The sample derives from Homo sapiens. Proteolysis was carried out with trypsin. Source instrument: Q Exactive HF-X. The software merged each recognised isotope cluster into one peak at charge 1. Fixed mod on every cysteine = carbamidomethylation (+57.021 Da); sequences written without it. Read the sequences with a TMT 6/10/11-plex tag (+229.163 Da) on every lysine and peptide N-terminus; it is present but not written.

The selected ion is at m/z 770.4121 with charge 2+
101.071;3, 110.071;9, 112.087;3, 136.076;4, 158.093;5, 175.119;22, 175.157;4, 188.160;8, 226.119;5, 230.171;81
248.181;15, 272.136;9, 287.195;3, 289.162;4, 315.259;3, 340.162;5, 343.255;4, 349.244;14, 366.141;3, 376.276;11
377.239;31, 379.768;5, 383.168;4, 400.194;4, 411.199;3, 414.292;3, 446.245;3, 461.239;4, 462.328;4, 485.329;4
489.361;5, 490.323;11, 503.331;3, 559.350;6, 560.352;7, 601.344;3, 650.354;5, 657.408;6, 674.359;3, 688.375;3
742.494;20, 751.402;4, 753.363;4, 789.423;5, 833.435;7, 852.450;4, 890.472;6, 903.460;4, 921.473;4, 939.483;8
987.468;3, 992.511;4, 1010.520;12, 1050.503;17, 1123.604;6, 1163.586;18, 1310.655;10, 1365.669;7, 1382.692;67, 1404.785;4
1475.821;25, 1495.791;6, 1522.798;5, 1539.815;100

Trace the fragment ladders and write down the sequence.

The neutral mass is 1538.810 Da for the 2+ precursor at m/z 770.4121.

y-ion ladder, read starting at the C-terminus, from H2O plus a proton (19.018):
y1 175.119: +156.101 = R
y2 289.162: +114.043 = N
y? 601.344: +312.182 = a gap, not read here
y? 688.375: +87.031 = S
y? 789.423: +101.048 = T
y? 890.472: +101.049 = T
y? 1050.503: +160.031 = C(+57.02)
y? 1163.586: +113.083 = L/I
From the final y ion to the whole peptide (MH+): 376.23 = F with the terminal +229.16

b series, read from the N-terminus, beginning at a proton (1.007):
b1 377.239: +376.232 = F with the terminal +229.16
b2 490.323: +113.084 = L/I
b3 650.354: +160.031 = C(+57.02)
b4 751.402: +101.048 = T
b5 852.450: +101.048 = T
b6 939.483: +87.033 = S
b7 1010.520: +71.037 = A
b8 1123.604: +113.084 = L/I
Spacing between the final b ion and MH+ minus water: 398.20 = a gap, not read here

Between the cleavages of b 1123.604 and y 289.162, by the precursor mass: 128.06 = Q

We match the spectrum to FICTTSAIQNR, calculated mass 1538.808 Da. Telling L from I takes more than these masses.

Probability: 0.99
Ions assigned:
m/z 175.119: y1
m/z 289.162: y2
m/z 601.344: y5
m/z 688.375: y6
m/z 789.423: y7
m/z 890.472: y8
m/z 1050.503: y9
m/z 1163.586: y10
m/z 377.239: b1
m/z 490.323: b2
m/z 650.354: b3
m/z 751.402: b4
m/z 852.450: b5
m/z 939.483: b6
m/z 1010.520: b7
m/z 1123.604: b8
m/z 158.093: y1-NH3
m/z 272.136: y2-NH3
m/z 400.194: y3-NH3
m/z 921.473: b6-H2O
m/z 992.511: b7-H2O
m/z 349.244: a1
m/z 462.328: a2
m/z 1539.815: parent
m/z 101.071: imm Q
m/z 112.087: imm R-NH3
m/z 230.171: cleaved tag